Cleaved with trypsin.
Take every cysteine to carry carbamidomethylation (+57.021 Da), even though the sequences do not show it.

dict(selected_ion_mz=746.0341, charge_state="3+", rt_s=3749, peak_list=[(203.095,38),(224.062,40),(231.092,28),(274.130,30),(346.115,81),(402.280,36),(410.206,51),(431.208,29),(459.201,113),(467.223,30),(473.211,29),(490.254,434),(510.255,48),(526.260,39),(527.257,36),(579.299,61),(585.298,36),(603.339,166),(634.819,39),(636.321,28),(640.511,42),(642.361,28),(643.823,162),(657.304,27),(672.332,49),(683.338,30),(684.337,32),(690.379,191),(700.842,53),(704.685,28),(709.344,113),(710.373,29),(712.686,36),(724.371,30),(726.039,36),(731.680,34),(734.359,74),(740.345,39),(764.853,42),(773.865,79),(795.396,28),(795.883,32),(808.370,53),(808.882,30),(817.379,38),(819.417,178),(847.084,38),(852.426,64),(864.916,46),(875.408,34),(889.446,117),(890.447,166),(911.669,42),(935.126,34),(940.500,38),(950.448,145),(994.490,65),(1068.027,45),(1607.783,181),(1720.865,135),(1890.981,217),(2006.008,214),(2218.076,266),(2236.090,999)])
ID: TEDLGLELKDATMESLGQASK
Reliability: confident, 99%
PTMs: none; Explained intensity: 75%; Bond coverage: 13 of 20; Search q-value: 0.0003; Neutral mass: 2235.080 Da
Fragment ions: 490.25: y5 | 603.34: y6 | 690.38: y7 | 819.42: y8 | 410.21: y8(2+) | 950.45: y9 | 526.26: y10(2+) | 683.34: y13(2+) | 1607.78: y15 | 1720.87: y16 | 889.45: y17(2+) | 1890.98: y18 | 2006.01: y19 | 1068.03: y20(2+) | 231.09: b2 | 346.12: b3 | 459.20: b4 | 643.82: b12(2+) | 709.34: b13(2+) | 773.87: b14(2+) | 817.38: b15(2+) | 467.22: y9-NH3(2+) | 795.40: y15-H2O(2+) | 795.88: y15-NH3(2+) | 852.43: y16-NH3(2+) | 994.49: y19-H2O(2+) | 740.35: b7-H2O | 634.82: b12-H2O(2+) | 700.84: b13-NH3(2+) | 764.85: b14-H2O(2+) | 808.37: b15-H2O(2+) | 808.88: b15-NH3(2+) | 864.92: b16-H2O(2+) | 431.21: a4 | 2236.09: p